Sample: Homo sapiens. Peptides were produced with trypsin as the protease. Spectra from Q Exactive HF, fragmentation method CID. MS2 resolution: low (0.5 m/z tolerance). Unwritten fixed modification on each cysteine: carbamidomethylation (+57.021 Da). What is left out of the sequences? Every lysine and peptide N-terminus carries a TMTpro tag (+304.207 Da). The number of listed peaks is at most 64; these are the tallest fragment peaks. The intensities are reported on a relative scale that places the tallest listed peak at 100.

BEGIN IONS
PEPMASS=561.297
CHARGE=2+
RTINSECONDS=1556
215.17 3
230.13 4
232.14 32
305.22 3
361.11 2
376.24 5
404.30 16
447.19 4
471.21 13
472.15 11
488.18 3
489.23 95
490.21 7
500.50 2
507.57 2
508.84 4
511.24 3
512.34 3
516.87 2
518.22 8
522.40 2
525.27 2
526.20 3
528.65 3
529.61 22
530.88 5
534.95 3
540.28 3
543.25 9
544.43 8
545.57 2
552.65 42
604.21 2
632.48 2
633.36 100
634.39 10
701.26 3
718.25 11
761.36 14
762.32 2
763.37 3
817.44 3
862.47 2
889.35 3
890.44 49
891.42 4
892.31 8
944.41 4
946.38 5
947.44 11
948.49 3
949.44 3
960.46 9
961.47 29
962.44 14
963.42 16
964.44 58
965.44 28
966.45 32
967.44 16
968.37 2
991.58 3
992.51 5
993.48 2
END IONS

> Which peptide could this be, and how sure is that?
VNDQEGR
ID confidence: almost certain, 99%

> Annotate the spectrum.
y2 (232.14) | y3 (361.11) | y4 (489.23) | y5 (604.21) | y6 (718.25) | b1 (404.30) | b2 (518.22) | b3 (633.36) | b4 (761.36) | b5 (890.44) | b6 (947.44) | y2-NH3 (215.17) | y4-H2O (471.21) | y6-NH3 (701.26) | a1 (376.24) | a5 (862.47) | parent-H2O++ (552.65) | y4 isotope (490.21) | b3 isotope (634.39) | b4 isotope (762.32) | b5 isotope (891.42) | b6 isotope (948.49)

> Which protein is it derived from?
Histone acetyltransferase KAT8 (KAT8, Q9H7Z6), residues 80 to 86.

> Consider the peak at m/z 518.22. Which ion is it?
The peak at m/z 518.22 belongs to b2, i.e. the first 2 residues (VN), charge 1+.

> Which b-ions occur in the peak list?
b1, b2, b3, b4, b5 and b6.

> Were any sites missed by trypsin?
No missed cleavages.